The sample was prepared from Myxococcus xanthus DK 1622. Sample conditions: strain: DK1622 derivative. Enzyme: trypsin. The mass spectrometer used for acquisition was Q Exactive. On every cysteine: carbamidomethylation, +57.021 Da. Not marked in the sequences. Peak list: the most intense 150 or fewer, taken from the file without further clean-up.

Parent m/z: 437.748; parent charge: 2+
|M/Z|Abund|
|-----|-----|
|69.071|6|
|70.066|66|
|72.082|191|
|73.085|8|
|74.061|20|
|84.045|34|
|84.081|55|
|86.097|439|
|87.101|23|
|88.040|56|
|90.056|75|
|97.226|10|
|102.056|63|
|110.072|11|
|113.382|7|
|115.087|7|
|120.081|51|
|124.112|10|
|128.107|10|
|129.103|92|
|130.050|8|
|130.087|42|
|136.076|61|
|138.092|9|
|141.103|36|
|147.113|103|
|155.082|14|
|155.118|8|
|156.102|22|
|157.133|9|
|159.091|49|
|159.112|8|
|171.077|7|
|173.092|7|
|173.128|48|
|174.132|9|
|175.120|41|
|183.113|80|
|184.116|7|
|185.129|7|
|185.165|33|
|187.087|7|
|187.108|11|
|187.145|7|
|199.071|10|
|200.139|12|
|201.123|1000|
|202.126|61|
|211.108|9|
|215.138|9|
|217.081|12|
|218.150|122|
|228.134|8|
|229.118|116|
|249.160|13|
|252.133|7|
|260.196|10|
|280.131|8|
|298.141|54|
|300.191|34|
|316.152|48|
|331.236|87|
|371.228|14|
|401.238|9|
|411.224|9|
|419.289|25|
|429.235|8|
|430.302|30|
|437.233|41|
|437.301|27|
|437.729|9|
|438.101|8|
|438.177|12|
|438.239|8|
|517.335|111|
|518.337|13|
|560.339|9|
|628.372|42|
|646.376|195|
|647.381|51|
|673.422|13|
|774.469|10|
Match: DLESVLAK
Est. probability: 0.99
Modifications: none; Chemical formula: C38H67N9O14; Explained intensity: 77%; Bond coverage: 6 of 7; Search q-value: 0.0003; Species: Myxococcus xanthus; Observed mass: 873.481 Da
Ions assigned: 72.082 V immonium; 73.085 V immonium 13C; 84.045 E-H2O immonium; 84.081 K-NH3 immonium; 86.097 L/I immonium; 87.101 L/I immonium 13C; 88.040 a1; 102.056 E immonium; 129.103 y1-H2O; 130.087 y1-NH3; 147.113 y1; 157.133 internal LA-CO; 159.112 internal SV-CO; 185.129 internal LA; 187.108 internal SV; 199.071 internal ES-H2O; 200.139 y2-H2O; 201.123 a2; 202.126 a2 13C; 211.108 b2-H2O; 217.081 internal ES; 218.150 y2; 229.118 b2; 298.141 internal ESV-H2O; 300.191 internal SVL; 316.152 internal ESV; 331.236 y3; 371.228 y7-H2O++; 429.235 parent-NH3++; 430.302 y4; 517.335 y5; 518.337 y5 13C; 628.372 y6-H2O; 646.376 y6; 647.381 y6 13C